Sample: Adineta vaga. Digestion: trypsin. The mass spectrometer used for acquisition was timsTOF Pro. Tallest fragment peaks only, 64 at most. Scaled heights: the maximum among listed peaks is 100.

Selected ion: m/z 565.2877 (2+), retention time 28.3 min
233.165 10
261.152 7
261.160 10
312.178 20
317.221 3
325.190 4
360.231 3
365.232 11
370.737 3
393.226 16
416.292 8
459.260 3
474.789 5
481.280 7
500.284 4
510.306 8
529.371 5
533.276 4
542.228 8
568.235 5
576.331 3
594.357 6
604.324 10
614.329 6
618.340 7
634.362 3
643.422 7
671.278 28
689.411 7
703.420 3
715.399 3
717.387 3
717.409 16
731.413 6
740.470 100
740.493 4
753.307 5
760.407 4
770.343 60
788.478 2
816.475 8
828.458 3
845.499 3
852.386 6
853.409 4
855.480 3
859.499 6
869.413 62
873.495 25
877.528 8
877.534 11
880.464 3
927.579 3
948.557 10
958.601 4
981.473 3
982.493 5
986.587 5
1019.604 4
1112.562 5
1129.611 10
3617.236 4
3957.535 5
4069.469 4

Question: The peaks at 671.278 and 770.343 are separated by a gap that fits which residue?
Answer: The spacing of 99.065 matches valine (V), whose residue mass is 99.068.

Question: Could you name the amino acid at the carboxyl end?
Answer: Arginine (R).

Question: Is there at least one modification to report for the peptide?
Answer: The answer is no.

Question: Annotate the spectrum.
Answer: 312.178 (y2+); 542.228 (y4+); 671.278 (y5+); 770.343 (y6+); 869.413 (y7+); 982.493 (y8+); 261.160 (b2+); 360.231 (b3+); 753.307 (y6-NH3+); 852.386 (y7-NH3+); 233.165 (a2+)

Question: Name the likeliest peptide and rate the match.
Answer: FLVVEDDHR - 99%

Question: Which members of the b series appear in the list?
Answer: b2 and b3.

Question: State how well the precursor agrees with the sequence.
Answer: Against the calculated m/z of 565.2855, the error is +4.0 ppm.